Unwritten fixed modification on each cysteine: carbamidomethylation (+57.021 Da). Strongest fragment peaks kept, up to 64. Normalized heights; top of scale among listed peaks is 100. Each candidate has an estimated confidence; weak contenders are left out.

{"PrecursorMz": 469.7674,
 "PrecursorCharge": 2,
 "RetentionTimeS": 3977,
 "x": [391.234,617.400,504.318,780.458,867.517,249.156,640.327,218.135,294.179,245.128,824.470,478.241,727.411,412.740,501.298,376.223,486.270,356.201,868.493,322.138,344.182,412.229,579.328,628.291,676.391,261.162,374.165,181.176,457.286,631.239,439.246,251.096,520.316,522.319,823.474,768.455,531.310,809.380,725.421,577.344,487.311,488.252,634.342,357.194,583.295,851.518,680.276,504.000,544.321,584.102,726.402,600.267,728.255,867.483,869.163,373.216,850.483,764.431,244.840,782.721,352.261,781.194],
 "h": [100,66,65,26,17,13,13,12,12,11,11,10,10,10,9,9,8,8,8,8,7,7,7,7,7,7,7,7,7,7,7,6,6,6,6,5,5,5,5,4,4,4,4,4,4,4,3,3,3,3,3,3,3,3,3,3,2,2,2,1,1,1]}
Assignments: 294.179 is y2, 391.234 is y3, 504.318 is y4, 617.400 is y5, 780.458 is y6, 867.483 is y7, 322.138 is b3, 850.483 is y7-NH3, 245.128 is internal-PF
Ranking:
- ASYLLPFK, very likely
Mods: none; Elemental formula: C47H71N9O11; Theoretical neutral mass: 937.5273 Da; Matched intensity: 47%; Backbone bonds with an ion: 6 of 7; Protein match: Glucose-6-phosphate isomerase (pgi, A0A1M5S0I3); Location: 454-461; Measured neutral mass: 937.520 Da

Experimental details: The analysed material came from Flavobacterium johnsoniae. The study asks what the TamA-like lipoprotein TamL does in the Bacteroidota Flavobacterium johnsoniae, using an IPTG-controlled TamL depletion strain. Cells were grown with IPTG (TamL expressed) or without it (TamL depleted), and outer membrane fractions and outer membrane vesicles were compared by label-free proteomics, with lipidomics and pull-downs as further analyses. Sample details: medium: CYE medium. Digest: trypsin. Note that the instrument was timsTOF Pro.